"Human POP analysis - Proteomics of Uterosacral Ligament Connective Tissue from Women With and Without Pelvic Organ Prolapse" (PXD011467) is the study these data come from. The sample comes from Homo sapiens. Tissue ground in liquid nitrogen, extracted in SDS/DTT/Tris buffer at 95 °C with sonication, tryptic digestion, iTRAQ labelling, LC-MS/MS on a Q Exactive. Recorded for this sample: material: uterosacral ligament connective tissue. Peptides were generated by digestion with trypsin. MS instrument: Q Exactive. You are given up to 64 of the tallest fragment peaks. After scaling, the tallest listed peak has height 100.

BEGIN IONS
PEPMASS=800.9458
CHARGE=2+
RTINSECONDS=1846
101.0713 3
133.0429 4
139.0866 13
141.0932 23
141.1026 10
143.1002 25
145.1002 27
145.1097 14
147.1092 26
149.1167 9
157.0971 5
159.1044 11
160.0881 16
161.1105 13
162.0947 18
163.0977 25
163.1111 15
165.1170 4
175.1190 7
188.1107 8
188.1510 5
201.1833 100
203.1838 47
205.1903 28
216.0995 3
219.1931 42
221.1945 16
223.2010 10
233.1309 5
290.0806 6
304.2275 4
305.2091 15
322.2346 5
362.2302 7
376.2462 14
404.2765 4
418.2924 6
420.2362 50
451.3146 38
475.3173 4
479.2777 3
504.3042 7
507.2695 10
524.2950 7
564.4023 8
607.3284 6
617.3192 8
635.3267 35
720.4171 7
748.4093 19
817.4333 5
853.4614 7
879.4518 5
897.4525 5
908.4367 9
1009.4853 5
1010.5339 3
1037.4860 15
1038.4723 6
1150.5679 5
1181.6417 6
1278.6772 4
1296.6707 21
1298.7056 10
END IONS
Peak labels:
101.0713  Imm-Q
133.0429  Imm-C(cam)
305.2091  whole tag
420.2362  b1
451.3146  y1
479.2777  a2
507.2695  b2
564.4023  y2
607.3284  a3
617.3192  b3-H2O
635.3267  b3
720.4171  a4
748.4093  b4
853.4614  y4
908.4367  b5
1009.4853  a6
1037.4860  b6
1150.5679  b7
1181.6417  y7
Peptide call: (+304.21)-DSQIC(+57.02)ELK(+304.21) [99%]
Formula: C54[13C]14H117N17[15N]2O22S | Theoretical neutral mass: 1599.8752 Da | Error: +1.2 ppm | Measured neutral mass: 1599.877 Da